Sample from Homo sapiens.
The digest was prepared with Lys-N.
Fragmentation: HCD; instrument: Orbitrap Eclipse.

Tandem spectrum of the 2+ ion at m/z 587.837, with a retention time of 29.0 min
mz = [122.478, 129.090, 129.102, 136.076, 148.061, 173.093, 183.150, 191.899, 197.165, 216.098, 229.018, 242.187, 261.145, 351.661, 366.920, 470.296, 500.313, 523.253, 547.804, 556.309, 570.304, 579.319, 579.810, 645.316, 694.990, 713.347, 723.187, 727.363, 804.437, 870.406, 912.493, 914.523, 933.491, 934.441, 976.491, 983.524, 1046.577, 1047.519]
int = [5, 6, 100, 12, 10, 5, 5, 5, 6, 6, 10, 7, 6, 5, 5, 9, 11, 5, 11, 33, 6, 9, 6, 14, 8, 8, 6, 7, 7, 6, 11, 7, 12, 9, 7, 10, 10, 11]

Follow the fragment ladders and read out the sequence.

The precursor has m/z 587.837 and charge 2+, which gives a neutral mass of 1173.659 Da.

The y series goes from the C-terminus, and its starting value is water plus a proton (19.018):
y1 148.061: +129.043 = E
y2 261.145: +113.084 = L/I
y 804.437: +543.292 = a gap of unknown composition
y 933.491: +129.054 = E
y 1046.577: +113.086 = L/I
MH+ minus the last y ion: 128.09 = K

b series, read from the N-terminus, beginning at a proton (1.007):
b2 242.187: +241.180 = a gap consistent with K + L/I
b4 470.296: +228.109 = a gap consistent with D + L/I, or E + V, or M + P
b 914.523: +444.227 = a gap of unknown composition
From the last b ion up to MH+ less water: 242.13 = a gap consistent with E + L/I, or K + N

The complement of y 804.437 lies 99.06 from b 470.296: V

Reading, N- to C-terminus: KLEV[444.227 Da]LE (unresolved stretches are given as masses). Each L may be isoleucine.

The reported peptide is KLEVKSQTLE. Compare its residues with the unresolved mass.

- KSQT: calculated 444.233, observed 444.227
Its calculated mass is 1173.661 Da, and the precursor gives 1173.659.

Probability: 99%
Fragment matches:
148.061,y1
242.187,b2
261.145,y2
470.296,b4
579.319,p-17^2+
804.437,y7
914.523,b8
933.491,y8
1046.577,y9